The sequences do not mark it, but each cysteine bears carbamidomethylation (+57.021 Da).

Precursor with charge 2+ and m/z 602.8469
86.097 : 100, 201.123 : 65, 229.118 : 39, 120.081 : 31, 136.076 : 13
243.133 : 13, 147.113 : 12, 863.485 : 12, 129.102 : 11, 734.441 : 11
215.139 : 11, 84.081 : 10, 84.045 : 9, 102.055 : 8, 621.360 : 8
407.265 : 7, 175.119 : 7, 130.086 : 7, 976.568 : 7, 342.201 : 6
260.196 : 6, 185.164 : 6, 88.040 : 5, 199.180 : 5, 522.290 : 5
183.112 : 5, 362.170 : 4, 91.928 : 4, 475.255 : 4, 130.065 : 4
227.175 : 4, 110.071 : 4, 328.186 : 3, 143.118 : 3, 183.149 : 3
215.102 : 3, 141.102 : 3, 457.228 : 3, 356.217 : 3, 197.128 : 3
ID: DLLEIVDFLK [0.99]
Modifications: none; Formula: C57H93N11O17; Calculated mass: 1203.6751 Da; Precursor error: +3.4 ppm; Share of listed intensity explained: 88%; Protein match: ATP-dependent zinc metalloprotease FtsH (ftsH, B5Y8Z9); Measured neutral mass: 1203.679 Da; Order taken from the database: D1-L2
Annotated peaks: 84.045 immonium E-H2O; 84.081 immonium K-NH3; 86.097 immonium L/I; 88.040 a1; 102.055 immonium E; 120.081 immonium F; 129.102 y1-H2O; 130.086 y1-NH3; 147.113 y1; 199.180 LL-CO internal; 201.123 a2; 215.102 VD internal; 215.139 LE-CO internal; 227.175 LL internal; 229.118 b2; 243.133 LE internal; 260.196 y2; 328.186 IVD internal; 342.201 b3; 356.217 LLE internal; 362.170 VDF internal; 407.265 y3; 457.228 EIVD internal; 475.255 IVDF internal; 522.290 y4; 621.360 y5; 734.441 y6; 863.485 y7; 976.568 y8

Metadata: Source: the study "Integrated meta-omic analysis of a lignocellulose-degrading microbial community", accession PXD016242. Recorded for this sample: organism: SEM1b microbial consortium (Ruminiclostridium thermocellum, Coprothermobacter proteolyticus, Methanothermobacter thermautotrophicus and others); material: cells from culture; medium: spruce cellulose medium; time: 18 h. The proteins were cleaved with trypsin. Fragmentation: HCD; instrument: Q Exactive.